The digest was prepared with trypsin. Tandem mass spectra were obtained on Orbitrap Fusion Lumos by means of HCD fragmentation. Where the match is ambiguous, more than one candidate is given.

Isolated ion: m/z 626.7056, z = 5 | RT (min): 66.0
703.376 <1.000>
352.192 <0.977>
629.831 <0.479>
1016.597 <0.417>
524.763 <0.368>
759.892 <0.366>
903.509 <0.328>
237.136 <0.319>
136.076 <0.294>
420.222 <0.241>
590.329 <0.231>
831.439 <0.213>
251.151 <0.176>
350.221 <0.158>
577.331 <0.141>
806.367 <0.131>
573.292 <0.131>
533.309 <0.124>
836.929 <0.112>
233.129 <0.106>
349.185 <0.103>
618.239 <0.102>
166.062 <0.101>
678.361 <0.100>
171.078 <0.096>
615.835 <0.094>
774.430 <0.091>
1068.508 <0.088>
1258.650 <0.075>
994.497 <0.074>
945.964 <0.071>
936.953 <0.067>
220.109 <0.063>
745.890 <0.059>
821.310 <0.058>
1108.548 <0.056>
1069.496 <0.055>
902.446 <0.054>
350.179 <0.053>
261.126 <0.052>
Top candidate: IHKPHFC[Carbamidomethyl]QPLPYPGMSMNYGAP[Oxidation]GLASSR
Estimated probability: 99%
Also possible: none found
Chemical formula: C139H209N39O38S3
Precursor mass error: +4.3 ppm
Intensity explained: 76%
Precursor neutral mass: 3128.492 Da
Stretches of unproven order: I1-H2, K3-Q8, P13-G14, G20-A21, S26-R28
Fragment matches:
| m/z | ion |
|---|---|
| 349.185 | y3 |
| 420.222 | y4 |
| 533.309 | y5 |
| 590.329 | y6 |
| 703.376 | y7 |
| 352.192 | y7++ |
| 831.439 | y9 |
| 994.497 | y10 |
| 1108.548 | y11 |
| 806.367 | y16++ |
| 251.151 | b2 |
| 524.763 | b8++ |
| 350.179 | b8+++ |
| 573.292 | b9++ |
| 1258.650 | b10 |
| 629.831 | b10++ |
| 678.361 | b11++ |
| 759.892 | b12++ |
| 836.929 | b14++ |
| 902.446 | b15++ |
| 945.964 | b16++ |
| 1068.508 | b18++ |
| 936.953 | b16-H2O++ |
| 171.078 | internal P[Oxidation]G |
| 233.129 | internal PY-CO |
| 261.126 | internal PY |
| 618.239 | internal PGMSMN |
| 136.076 | immonium Y |